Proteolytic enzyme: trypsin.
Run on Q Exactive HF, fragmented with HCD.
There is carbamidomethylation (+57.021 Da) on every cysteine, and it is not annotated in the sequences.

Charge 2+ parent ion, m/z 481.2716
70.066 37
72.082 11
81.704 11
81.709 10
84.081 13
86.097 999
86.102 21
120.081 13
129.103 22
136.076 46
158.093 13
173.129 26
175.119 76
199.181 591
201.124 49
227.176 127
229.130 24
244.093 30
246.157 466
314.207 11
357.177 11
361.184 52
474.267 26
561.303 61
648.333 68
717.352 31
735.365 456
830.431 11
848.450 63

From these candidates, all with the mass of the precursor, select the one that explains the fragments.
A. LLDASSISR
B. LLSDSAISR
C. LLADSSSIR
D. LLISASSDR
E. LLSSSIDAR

Option E: LLSSSIDAR.

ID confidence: almost certain, 99%
Fragment ions: 86.097 = immonium L/I; 158.093 = y1-NH3; 173.129 = internal LS-CO; 175.119 = y1; 199.181 = a2; 201.124 = internal LS; 227.176 = b2; 229.130 = y2-NH3; 246.157 = y2; 314.207 = b3; 361.184 = y3; 474.267 = y4; 561.303 = y5; 648.333 = y6; 717.352 = y7-H2O; 735.365 = y7; 830.431 = y8-H2O; 848.450 = y8